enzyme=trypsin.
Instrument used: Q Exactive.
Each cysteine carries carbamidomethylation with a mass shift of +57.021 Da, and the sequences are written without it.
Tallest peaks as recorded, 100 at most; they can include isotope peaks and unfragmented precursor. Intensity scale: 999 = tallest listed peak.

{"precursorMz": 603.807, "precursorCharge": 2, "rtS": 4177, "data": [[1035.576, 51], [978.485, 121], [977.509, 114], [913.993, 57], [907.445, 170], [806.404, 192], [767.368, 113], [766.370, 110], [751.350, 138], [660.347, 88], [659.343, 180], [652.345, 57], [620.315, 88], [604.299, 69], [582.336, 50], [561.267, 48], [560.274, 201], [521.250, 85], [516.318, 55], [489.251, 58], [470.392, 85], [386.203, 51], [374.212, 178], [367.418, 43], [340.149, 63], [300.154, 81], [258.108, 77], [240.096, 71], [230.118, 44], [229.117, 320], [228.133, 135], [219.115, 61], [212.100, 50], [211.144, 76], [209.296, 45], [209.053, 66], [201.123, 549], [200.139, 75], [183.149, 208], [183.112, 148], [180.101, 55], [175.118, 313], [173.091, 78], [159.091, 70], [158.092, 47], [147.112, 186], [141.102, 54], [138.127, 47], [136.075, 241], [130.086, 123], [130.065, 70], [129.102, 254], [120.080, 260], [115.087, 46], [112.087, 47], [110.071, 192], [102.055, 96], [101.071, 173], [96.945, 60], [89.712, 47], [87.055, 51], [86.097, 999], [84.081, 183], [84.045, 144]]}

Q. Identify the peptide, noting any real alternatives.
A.
  DLATFVADAQR [secure]

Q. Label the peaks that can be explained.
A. 175.118: y1; 374.212: y3; 560.274: y5; 659.343: y6; 806.404: y7; 978.485: y9; 229.117: b2; 300.154: b3; 158.092: y1-NH3; 201.123: a2; 173.091: internal-AT; 258.108: internal-ADA; 84.045: immonium Q-NH3; 86.097: immonium L/I; 101.071: immonium Q; 112.087: immonium R-NH3; 120.080: immonium F; 230.118: b2 iso1; 660.347: y6 iso1

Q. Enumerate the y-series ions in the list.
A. y1, y3, y5, y6, y7 and y9.

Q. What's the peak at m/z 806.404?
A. Assignment for m/z 806.404: y7, i.e. the last 7 residues (FVADAQR), charge 1+.

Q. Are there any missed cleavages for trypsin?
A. Missed sites: 0.

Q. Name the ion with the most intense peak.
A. The signal at m/z 86.097 corresponds to immonium L/I, namely the immonium ion of leucine or isoleucine.